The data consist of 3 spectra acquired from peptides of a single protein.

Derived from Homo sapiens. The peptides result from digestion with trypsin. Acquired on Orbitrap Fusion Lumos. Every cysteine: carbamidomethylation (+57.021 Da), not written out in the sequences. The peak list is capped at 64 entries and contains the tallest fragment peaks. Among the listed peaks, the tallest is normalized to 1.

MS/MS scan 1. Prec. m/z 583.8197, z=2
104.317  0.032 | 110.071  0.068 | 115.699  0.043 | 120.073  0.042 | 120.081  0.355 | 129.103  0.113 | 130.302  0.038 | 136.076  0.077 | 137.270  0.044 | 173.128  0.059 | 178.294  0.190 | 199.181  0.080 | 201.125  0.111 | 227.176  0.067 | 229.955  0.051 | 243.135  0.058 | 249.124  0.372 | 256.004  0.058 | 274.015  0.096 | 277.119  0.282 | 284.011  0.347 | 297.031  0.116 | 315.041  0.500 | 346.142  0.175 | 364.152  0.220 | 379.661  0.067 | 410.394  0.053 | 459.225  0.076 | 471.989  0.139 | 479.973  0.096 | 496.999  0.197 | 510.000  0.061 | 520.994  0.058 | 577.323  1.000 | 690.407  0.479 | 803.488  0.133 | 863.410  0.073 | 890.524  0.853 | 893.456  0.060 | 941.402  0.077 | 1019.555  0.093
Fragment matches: y5 577.323, y6 +L 690.407, y7 +I 803.488, y8 +S 890.524, b2 +FE 277.119, b3 +S 364.152, b3-18 346.142, b4-18 459.225, a2 249.124, int. SI-28 173.128, int. IL-28 199.181, int. SI 201.125, int. IL 227.176, immonium H 110.071, immonium F 120.081
Best match: FESILPRPHA
How sure: high, 99%
Other possibilities: none in contention

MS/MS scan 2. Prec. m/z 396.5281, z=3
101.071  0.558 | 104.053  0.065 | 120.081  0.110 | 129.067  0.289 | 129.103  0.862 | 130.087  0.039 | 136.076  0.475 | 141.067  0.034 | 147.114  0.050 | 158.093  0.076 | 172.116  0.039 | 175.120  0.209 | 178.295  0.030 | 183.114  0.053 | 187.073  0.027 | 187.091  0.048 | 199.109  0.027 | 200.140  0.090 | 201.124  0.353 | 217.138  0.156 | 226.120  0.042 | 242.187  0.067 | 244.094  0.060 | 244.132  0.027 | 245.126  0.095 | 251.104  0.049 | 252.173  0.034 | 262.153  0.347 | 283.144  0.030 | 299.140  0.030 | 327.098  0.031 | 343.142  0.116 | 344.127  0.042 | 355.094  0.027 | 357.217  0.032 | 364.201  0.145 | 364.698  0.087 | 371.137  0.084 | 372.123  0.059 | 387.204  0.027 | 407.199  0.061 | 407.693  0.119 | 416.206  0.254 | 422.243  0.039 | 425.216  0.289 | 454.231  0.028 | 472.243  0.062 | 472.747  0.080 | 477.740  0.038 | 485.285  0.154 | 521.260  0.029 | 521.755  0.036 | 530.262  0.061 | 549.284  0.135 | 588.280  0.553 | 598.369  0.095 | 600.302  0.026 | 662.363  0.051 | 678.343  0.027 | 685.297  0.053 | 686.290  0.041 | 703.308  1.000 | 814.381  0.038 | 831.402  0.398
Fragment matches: y1 +R 175.120, y2 +S 262.153, y3 +Y 425.216, y4 +Y 588.280, y5 +D 703.308, y6 +K 831.402, y6^2 416.206, y7^2 +L 472.747, y8^2 +N[Deamidated] 530.262, b2 +GA 129.067, b3 +N[Deamidated] 244.094, b6 +LKD 600.302, y1-17 158.093, y2-17 245.126, y5-18 685.297, y6-17 814.381, y6-17^2 407.693, y8-18^2 521.260, a2 101.071, int. AN[Deamidated] 187.073, int. LK 242.187, int. KD 244.132, int. YS 251.104, int. N[Deamidated]LK 357.217, int. N[Deamidated]LKD 472.243, immonium Y 136.076
Best match: GAN[Deamidated]LKDYYSR
How sure: high, 99%
Other possibilities: none in contention

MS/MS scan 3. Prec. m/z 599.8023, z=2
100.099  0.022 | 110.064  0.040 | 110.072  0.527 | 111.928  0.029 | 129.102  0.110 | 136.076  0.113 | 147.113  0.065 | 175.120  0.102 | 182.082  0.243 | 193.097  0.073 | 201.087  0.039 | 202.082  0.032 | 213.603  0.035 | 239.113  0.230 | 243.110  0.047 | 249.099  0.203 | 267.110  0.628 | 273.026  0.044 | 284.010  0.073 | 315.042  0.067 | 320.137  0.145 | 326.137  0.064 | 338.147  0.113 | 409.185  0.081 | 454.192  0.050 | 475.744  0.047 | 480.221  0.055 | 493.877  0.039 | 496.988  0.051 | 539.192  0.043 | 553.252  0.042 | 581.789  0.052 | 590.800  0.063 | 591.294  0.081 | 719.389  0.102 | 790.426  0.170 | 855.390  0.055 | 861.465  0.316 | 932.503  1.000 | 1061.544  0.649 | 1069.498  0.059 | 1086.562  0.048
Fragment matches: y1 +R 175.120, y6 719.389, y7 +A 790.426, y8 +A 861.465, y9 +A 932.503, y10 +E 1061.544, b2 +HE 267.110, b3 +A 338.147, b4 +A 409.185, b5 +A 480.221, b2-18 249.099, b3-18 320.137, a2 239.113, precursor-18^2 590.800, precursor-17^2 591.294, int. EA 201.087, immonium H 110.072
Best match: HEAAACITGLR
How sure: high, 99%
Other possibilities: none in contention

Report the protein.
ATP-dependent RNA helicase A (DHX9, Q08211).

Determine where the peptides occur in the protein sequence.
GANLKDYYSR (142-151), FESILPRPHA (475-484), HEAAACITGLR (1094-1104).

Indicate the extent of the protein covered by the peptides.
Of 1270 residues, they cover 31 (2%).